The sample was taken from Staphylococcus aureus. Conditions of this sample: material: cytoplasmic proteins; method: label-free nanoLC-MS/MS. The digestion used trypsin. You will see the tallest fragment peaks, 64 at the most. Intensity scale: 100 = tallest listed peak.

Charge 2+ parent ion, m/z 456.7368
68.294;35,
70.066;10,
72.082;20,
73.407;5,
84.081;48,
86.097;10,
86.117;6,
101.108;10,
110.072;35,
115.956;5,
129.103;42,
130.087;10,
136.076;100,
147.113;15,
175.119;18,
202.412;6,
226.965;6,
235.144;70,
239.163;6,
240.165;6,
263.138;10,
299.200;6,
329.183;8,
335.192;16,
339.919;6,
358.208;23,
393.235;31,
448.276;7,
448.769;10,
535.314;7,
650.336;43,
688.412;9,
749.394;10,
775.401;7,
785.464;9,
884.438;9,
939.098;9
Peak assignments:
* 147.113 = y(1)
* 335.192 = y(3)
* 535.314 = y(5)
* 650.336 = y(6)
* 749.394 = y(7)
* 263.138 = b(2)
* 129.103 = y(1)-H2O
* 130.087 = y(1)-NH3
* 235.144 = a(2)
* 72.082 = immonium V
* 84.081 = immonium K-NH3
* 101.108 = immonium K
* 136.076 = immonium Y
Peptide matches:
1. YVDTVSTK - confident
PTMs: none; Elemental formula: C40H65N9O15; Calculated monoisotopic mass: 911.4600 Da; Error: -1.1 ppm; Matched intensity: 59%; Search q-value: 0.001; Residues whose order the peaks leave open: T4-V5, S6-T7